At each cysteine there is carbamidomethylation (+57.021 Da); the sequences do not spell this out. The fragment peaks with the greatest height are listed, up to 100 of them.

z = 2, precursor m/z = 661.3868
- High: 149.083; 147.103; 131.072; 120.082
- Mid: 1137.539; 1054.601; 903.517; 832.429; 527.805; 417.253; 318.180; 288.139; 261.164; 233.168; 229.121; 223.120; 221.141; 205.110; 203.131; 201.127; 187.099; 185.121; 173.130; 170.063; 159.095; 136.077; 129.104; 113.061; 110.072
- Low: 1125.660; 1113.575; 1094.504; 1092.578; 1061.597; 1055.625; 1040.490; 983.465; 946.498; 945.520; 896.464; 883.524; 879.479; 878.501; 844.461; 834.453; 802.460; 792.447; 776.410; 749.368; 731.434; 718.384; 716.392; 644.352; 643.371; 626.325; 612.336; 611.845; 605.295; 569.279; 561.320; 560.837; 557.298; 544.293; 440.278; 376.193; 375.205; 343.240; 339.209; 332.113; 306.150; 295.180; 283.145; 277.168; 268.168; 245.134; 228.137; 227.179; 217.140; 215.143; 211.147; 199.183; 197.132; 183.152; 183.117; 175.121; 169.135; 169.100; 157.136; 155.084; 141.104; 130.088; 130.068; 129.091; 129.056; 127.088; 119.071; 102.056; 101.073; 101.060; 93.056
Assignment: VPAPIQDLEALR (45%)
Fragment matches:
y1 175.121
y6 716.392
y7 844.461
y9 1054.601
y9++ 527.805
y11++ 611.845
b2 197.132
b3 268.168
b9-H2O 945.520
b9-NH3 946.498
a2 169.135
immonium Q 101.073
immonium E 102.056

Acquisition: Taxonomy: Homo sapiens. Sample details: strain: HK-2; material: cells. Digestion enzyme: trypsin. The measurements used Q Exactive as the mass spectrometer and HCD for fragmentation.